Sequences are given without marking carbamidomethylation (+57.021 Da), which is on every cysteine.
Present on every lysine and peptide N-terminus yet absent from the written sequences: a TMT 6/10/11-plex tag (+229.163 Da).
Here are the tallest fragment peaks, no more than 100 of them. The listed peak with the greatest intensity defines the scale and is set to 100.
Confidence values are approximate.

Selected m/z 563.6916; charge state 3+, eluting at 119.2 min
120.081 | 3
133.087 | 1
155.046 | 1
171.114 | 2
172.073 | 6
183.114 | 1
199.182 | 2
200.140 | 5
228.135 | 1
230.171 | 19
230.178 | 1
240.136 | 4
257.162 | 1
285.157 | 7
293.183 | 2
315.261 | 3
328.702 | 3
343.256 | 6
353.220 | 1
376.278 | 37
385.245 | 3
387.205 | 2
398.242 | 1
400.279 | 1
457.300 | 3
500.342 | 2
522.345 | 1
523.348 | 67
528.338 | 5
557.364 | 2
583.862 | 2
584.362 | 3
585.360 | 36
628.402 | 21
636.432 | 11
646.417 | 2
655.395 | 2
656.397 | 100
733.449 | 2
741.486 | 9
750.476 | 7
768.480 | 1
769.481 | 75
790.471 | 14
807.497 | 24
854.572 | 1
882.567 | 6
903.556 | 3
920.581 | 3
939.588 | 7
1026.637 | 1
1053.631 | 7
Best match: IGGAGALIGNLFK (secure, 99%)
Modifications: only the fixed ones
Calculated monoisotopic mass: 1688.0391 Da
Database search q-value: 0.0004
Source protein: DegV family protein (Dhaf_2385, B8FTI0)
Location: 174-186
Neutral mass: 1688.053 Da
Assignments:
ion	m/z
immonium F	120.081
internal IG	171.114
internal GN	172.073
internal NL-CO	200.140
internal NL	228.135
tag ion	230.171
internal IGN	285.157
a(1)	315.261
b(1)	343.256
y(1)	376.278
internal LIGN	398.242
b(2)	400.279
b(3)	457.300
a(4)	500.342
y(2)	523.348
b(4)	528.338
a(5)	557.364
b(5)	585.360
a(6)	628.402
y(3)	636.432
b(6)	656.397
y(4)-NH3	733.449
a(7)	741.486
y(4)	750.476
b(7)	769.481
y(5)-NH3	790.471
y(5)	807.497
a(8)	854.572
b(8)	882.567
y(6)-NH3	903.556
y(6)	920.581
b(9)	939.588
b(10)	1053.631

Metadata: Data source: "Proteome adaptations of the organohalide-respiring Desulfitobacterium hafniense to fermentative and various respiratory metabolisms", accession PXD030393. Biological source: Desulfitobacterium hafniense DCB-2. The sample: strain: DCB-2; material: cells; extract: OFF-Gel peptide fraction; fraction: 12. Proteolytic enzyme: trypsin. Acquisition details: instrument Orbitrap Fusion Lumos, fragmentation HCD.